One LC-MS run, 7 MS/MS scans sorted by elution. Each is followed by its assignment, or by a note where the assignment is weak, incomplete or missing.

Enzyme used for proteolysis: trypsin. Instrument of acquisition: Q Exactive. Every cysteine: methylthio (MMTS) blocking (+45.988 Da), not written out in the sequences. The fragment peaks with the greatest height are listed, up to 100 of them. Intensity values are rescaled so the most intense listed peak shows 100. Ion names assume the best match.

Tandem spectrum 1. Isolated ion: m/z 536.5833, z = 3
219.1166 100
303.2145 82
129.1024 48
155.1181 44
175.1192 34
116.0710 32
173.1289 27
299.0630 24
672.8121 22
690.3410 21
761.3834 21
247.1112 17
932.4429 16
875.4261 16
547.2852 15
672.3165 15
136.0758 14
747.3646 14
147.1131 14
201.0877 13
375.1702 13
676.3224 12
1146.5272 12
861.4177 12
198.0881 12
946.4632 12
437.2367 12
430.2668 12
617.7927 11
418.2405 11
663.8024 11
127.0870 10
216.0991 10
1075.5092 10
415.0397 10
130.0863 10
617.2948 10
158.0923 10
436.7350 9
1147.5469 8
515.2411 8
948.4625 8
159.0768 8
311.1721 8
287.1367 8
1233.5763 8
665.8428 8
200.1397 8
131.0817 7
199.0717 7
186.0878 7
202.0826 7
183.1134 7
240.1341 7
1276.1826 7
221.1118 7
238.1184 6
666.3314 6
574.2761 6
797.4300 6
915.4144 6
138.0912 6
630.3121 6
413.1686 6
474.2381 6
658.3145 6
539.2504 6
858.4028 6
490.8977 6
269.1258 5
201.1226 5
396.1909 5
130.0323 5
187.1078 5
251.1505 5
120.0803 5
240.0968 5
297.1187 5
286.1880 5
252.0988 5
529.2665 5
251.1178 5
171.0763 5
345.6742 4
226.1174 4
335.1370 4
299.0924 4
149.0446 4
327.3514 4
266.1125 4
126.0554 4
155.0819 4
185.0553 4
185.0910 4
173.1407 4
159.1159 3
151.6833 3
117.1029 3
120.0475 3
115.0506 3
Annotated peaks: 175.1192 (y1+ +R), 303.2145 (y2+ +K), 418.2405 (y3+ +D), 547.2852 (y4+ +E), 676.3224 (y5+ +E), 747.3646 (y6+ +A), 861.4177 (y7+ +N), 932.4429 (y8+ +A), 1075.5092 (y9+ +E[Methyl]), 1146.5272 (y10+ +A), 1233.5763 (y11+ +S), 617.2948 (y11++), 247.1112 (b2+ +M[Oxidation]V), 375.1702 (b3+ +Q), 158.0923 (y1-NH3+), 286.1880 (y2-NH3+), 529.2665 (y4-H2O+), 658.3145 (y5-H2O+), 915.4144 (y8-NH3+), 672.3165 (y12-H2O++), 672.8121 (y12-NH3++), 183.1134 (b2-CH4SO+), 311.1721 (b3-CH4SO+), 120.0475 (a1+), 219.1166 (a2+), 269.1258 (int. QSA-H2O), 287.1367 (int. QSA), 617.7927 (y11++ 13C)
Candidate sequences:
* M[Oxidation]VQSAE[Methyl]ANAEEDKR [uncertain, 45%]
* M[Oxidation]VQSAEANAE[Methyl]EDKR [uncertain, 45%]
The site of the modification is ambiguous.

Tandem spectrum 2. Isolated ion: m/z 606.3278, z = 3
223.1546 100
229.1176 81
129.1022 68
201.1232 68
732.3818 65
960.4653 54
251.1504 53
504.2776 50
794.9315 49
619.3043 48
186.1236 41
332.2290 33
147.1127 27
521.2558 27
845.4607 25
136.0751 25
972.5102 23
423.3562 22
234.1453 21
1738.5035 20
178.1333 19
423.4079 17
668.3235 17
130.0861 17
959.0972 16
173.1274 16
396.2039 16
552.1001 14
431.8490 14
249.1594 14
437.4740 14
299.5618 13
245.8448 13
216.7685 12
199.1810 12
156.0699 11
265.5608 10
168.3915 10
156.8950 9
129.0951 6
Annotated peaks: 147.1127 (y1+ +K), 332.2290 (y3+ +GK), 504.2776 (y5+ +GN[Deamidated]), 619.3043 (y6+ +D), 732.3818 (y7+ +I), 794.9315 (y15++), 229.1176 (b2+ +VE), 129.1022 (y1-H2O+), 130.0861 (y1-NH3+), 201.1232 (a2+), 186.1236 (int. GK)
Candidate sequences:
* VEIGKENTTIIDGN[Deamidated]GKK [probable, 90%]
Formula: C77H133N21O29; Calculated mass: 1815.9578 Da; Stretches of unproven order: V1-E2, I3-I10, G13-N14, G15-K16

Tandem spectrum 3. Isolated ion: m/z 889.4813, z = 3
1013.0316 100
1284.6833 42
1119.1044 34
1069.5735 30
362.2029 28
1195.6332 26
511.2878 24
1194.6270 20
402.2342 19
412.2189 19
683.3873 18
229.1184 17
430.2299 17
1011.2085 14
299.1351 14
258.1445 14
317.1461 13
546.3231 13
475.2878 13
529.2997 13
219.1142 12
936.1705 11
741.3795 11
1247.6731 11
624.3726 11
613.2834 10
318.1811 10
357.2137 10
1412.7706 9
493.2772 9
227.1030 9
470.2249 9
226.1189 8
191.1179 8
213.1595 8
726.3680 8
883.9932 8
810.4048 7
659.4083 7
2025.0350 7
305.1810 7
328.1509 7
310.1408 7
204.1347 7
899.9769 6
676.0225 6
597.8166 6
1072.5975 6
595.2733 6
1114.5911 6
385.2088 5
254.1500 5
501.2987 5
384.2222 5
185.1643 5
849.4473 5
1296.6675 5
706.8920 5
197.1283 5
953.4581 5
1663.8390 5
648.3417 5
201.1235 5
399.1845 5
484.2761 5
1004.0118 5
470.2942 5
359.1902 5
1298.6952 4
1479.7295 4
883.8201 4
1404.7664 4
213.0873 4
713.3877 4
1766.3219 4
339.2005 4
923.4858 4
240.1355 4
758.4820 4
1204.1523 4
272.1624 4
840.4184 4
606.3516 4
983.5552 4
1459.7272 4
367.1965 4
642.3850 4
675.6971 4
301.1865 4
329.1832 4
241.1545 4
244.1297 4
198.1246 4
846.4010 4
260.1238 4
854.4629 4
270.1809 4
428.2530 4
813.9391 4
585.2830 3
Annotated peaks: 204.1347 (y2+ +GK), 305.1810 (y3+ +T), 362.2029 (y4+ +G), 475.2878 (y5+ +I), 546.3231 (y6+ +A), 659.4083 (y7+ +L), 758.4820 (y8+ +V), 1072.5975 (y11+ +QGE), 1284.6833 (y13+ +PD), 1412.7706 (y14+ +K), 706.8920 (y14++), 813.9391 (y16++ +AE[Methyl]), 849.4473 (y17++ +A), 899.9769 (y18++ +T), 2025.0350 (y20+ +PE), 1013.0316 (y20++), 1069.5735 (y21++ +L), 1119.1044 (y22++ +V), 1204.1523 (y24++ +GI), 1247.6731 (y25++ +S), 260.1238 (b3+ +TAS), 317.1461 (b4+ +G), 430.2299 (b5+ +I), 529.2997 (b6+ +V), 642.3850 (b7+ +L), 1004.0118 (y20-H2O++), 1195.6332 (y24-NH3++), 299.1351 (b4-H2O+), 412.2189 (b5-H2O+), 511.2878 (b6-H2O+), 624.3726 (b7-H2O+), 402.2342 (a5+), 185.1643 (int. IV-CO), 201.1235 (int. EV-CO), 213.0873 (int. PD), 213.1595 (int. IV), 226.1189 (int. TAA-H2O), 227.1030 (int. PE), 229.1184 (int. EV), 240.1355 (int. SGI-H2O), 244.1297 (int. TAA), 254.1500 (int. E[Methyl]K-H2O), 258.1445 (int. SGI), 270.1809 (int. GIV), 272.1624 (int. E[Methyl]K), 310.1408 (int. PET-H2O), 328.1509 (int. PET), 329.1832 (int. ASGI), 357.2137 (int. SGIV), 399.1845 (int. PETA), 470.2249 (int. PETAA), 613.2834 (int. PETAAE[Methyl])
Candidate sequences:
* TASGIVLPETAAE[Methyl]KPDQGEVLAIGTGK [probable, 85%]
Formula: C116H196N30O41; Calculated mass: 2665.4174 Da; Stretches of unproven order: T1-A2, P8-E9, A12-E13, P15-D16, Q17-E19, G26-K27

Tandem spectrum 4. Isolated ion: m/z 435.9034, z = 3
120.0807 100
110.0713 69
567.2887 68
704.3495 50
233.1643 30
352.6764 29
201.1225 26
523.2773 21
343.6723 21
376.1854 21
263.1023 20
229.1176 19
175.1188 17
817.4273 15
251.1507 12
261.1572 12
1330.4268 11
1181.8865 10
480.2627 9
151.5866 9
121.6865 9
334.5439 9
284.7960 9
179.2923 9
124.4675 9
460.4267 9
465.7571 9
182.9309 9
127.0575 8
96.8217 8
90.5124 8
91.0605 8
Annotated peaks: no assignments
Candidate sequences: no confident match

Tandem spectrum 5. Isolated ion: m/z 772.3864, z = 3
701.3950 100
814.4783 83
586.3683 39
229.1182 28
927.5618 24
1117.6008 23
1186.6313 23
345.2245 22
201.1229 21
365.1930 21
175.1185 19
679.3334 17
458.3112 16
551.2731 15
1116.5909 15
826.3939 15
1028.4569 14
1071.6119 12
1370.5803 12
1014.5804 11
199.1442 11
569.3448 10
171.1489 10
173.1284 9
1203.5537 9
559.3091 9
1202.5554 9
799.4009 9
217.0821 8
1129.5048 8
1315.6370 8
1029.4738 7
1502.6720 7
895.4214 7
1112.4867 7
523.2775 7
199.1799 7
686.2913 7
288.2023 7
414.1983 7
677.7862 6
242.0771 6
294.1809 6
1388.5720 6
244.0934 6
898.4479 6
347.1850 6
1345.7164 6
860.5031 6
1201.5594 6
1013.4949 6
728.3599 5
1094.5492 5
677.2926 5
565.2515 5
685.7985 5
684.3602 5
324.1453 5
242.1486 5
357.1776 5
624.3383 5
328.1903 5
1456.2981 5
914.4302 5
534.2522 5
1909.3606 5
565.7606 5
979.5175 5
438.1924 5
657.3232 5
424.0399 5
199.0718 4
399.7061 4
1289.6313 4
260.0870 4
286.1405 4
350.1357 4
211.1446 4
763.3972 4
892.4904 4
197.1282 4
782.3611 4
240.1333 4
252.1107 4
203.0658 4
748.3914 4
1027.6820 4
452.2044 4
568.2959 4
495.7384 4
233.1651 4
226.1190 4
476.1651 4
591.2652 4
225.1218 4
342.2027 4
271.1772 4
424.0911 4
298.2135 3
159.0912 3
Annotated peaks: 175.1185 (y1+ +R), 288.2023 (y2+ +I), 345.2245 (y3+ +G), 458.3112 (y4+ +L), 586.3683 (y5+ +Q), 701.3950 (y6+ +D), 814.4783 (y7+ +I), 927.5618 (y8+ +L), 1014.5804 (y9+ +S), 1071.6119 (y10+ +G), 1186.6313 (y11+ +N[Deamidated]), 365.1930 (b3+ +LNH), 551.2731 (b4+ +W), 679.3334 (b5+ +Q), 826.3939 (b6+ +F), 1028.4569 (b8+ +SD), 1129.5048 (b9+ +T), 565.2515 (b9++), 1388.5720 (b12+ +N[Deamidated]GS), 271.1772 (y2-NH3+), 569.3448 (y5-NH3+), 684.3602 (y6-NH3+), 347.1850 (b3-H2O+), 534.2522 (b4-NH3+), 895.4214 (b7-H2O+), 1112.4867 (b9-NH3+), 1370.5803 (b12-H2O+), 685.7985 (b12-H2O++), 686.2913 (b12-NH3++), 523.2775 (a4+), 173.1284 (int. SL-CO), 199.0718 (int. DT-H2O), 201.1229 (int. SL), 203.0658 (int. SD), 217.0821 (int. DT), 229.1182 (int. ID), 242.0771 (int. N[Deamidated]GS-H2O), 242.1486 (int. QL), 244.0934 (int. DQ), 252.1107 (int. NH), 260.0870 (int. N[Deamidated]GS), 324.1453 (int. HW), 342.2027 (int. LID), 350.1357 (int. FSD), 357.1776 (int. IDQ), 414.1983 (int. DQLG), 452.2044 (int. HWQ), 159.0912 (imm W)
Candidate sequences:
* LNHWQFSDTN[Deamidated]GSLIDQLGIR [probable, 90%]
Formula: C102H155N29O33; Calculated mass: 2314.1342 Da; Stretches of unproven order: L1-H3, S7-D8

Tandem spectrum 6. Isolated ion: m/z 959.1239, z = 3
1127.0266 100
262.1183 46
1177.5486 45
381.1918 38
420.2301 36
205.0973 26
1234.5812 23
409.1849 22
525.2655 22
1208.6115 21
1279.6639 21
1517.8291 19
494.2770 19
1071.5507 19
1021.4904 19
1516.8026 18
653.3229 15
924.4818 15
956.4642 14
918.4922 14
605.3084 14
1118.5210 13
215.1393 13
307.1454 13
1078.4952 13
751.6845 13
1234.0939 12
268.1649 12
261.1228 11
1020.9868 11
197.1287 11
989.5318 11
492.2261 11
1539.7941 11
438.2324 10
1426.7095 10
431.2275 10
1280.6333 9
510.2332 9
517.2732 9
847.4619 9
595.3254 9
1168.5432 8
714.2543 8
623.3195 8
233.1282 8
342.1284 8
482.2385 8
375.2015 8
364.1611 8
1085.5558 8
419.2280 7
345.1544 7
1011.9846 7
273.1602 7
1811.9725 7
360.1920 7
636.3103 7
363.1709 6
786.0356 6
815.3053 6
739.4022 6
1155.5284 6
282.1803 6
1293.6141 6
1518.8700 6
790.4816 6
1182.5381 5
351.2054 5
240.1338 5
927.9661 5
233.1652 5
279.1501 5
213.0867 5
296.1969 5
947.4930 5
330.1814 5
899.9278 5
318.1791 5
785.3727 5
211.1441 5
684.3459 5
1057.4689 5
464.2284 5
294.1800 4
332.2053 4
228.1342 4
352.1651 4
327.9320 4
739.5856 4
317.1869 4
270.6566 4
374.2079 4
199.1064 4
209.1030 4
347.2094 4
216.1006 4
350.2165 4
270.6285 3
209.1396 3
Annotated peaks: 294.1800 (y2+ +FK), 351.2054 (y3+ +G), 438.2324 (y4+ +S), 525.2655 (y5+ +S), 653.3229 (y6+ +Q), 419.2280 (y8++ +AI), 924.4818 (y9+ +S), 1071.5507 (y10+ +F), 1208.6115 (y11+ +H), 1279.6639 (y12+ +A), 1426.7095 (y13+ +F), 1539.7941 (y14+ +L), 927.9661 (y17++ +GE[Methyl]D), 956.4642 (y18++ +G), 1020.9868 (y19++ +E), 1127.0266 (y21++ +PD), 1177.5486 (y22++ +T), 1234.0939 (y23++ +I), 205.0973 (b2+ +GF), 262.1183 (b3+ +G), 409.1849 (b4+ +F), 623.3195 (b6+ +IT), 1078.4952 (b11+), 420.2301 (y4-H2O+), 375.2015 (y7-NH3++), 1011.9846 (y19-H2O++), 1118.5210 (y21-NH3++), 1168.5432 (y22-H2O++), 605.3084 (b6-H2O+), 381.1918 (a4+), 595.3254 (a6+), 197.1287 (int. IT-H2O), 199.1064 (int. TP), 209.1030 (int. AH), 213.0867 (int. PD), 215.1393 (int. IT), 318.1791 (int. GFI), 342.1284 (int. PDE), 352.1651 (int. FGF), 1021.4904 (y19++ 13C)
Candidate sequences:
* GFGFITPDEGGE[Methyl]DLFAHFSAIQSSGFK [uncertain, 55%]
* GFGFITPDEGGED[Methyl]LFAHFSAIQSSGFK [outside chance, 20%]
The site of the modification is ambiguous.

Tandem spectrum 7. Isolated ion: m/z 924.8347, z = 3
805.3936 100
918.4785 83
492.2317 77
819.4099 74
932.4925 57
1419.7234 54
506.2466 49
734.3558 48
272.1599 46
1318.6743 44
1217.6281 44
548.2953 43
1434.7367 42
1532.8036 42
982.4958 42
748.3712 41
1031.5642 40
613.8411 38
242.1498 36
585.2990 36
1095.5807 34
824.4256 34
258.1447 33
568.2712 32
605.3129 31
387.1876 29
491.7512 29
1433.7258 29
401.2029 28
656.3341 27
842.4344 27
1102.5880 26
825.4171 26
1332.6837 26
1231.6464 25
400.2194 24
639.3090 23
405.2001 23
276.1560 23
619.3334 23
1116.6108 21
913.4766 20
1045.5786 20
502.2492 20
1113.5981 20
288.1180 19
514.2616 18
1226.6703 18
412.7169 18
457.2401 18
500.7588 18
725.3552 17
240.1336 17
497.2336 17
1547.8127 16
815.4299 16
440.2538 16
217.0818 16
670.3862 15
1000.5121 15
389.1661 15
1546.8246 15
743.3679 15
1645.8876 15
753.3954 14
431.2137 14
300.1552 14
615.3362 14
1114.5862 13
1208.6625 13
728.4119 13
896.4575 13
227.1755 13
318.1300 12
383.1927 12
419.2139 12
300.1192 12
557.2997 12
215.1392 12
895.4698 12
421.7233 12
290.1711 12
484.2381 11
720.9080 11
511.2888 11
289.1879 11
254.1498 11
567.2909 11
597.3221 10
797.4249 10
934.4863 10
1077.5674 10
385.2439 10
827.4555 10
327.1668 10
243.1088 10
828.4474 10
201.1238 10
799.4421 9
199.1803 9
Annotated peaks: 276.1560 (y2+ +EK), 419.2139 (y3+ +E[Methyl]), 506.2466 (y4+ +S), 619.3334 (y5+ +I), 748.3712 (y6+ +E), 819.4099 (y7+ +A), 932.4925 (y8+ +I), 1045.5786 (y9+ +L), 1116.6108 (y10+ +A), 1231.6464 (y11+ +D), 1332.6837 (y12+ +T), 1433.7258 (y13+ +T), 1546.8246 (y14+ +L), 272.1599 (b3+ +SAL), 400.2194 (b4+ +Q), 514.2616 (b5+ +N), 585.2990 (b6+ +A), 656.3341 (b7+ +A), 743.3679 (b8+ +S), 842.4344 (b9+ +V), 913.4766 (b10+ +A), 1000.5121 (b11+ +S), 1113.5981 (b12+ +L), 1226.6703 (b13+ +I), 258.1447 (y2-H2O+), 401.2029 (y3-H2O+), 254.1498 (b3-H2O+), 383.1927 (b4-NH3+), 497.2336 (b5-NH3+), 567.2909 (b6-H2O+), 568.2712 (b6-NH3+), 639.3090 (b7-NH3+), 725.3552 (b8-H2O+), 824.4256 (b9-H2O+), 825.4171 (b9-NH3+), 895.4698 (b10-H2O+), 896.4575 (b10-NH3+), 982.4958 (b11-H2O+), 1095.5807 (b12-H2O+), 1208.6625 (b13-H2O+), 199.1803 (int. LI-CO), 201.1238 (int. SL), 215.1392 (int. LT), 217.0818 (int. TD), 227.1755 (int. LI), 242.1498 (int. LQ), 243.1088 (int. QN), 288.1180 (int. TDA), 300.1192 (int. TTD-H2O), 300.1552 (int. DAL), 318.1300 (int. TTD), 385.2439 (int. ASLI), 389.1661 (int. TTDA), 431.2137 (int. LTTD), 1434.7367 (y13+ 13C)
Candidate sequences:
* SALQNAASVASLILTTDALIAEISE[Methyl]EK [outside chance, 35%]
* SALQNAASVASLILTTDALIAE[Methyl]ISEEK [outside chance, 30%]
* SALQNAASVASLILTTD[Methyl]ALIAEISEEK [outside chance, 10%]
The site of the modification is ambiguous.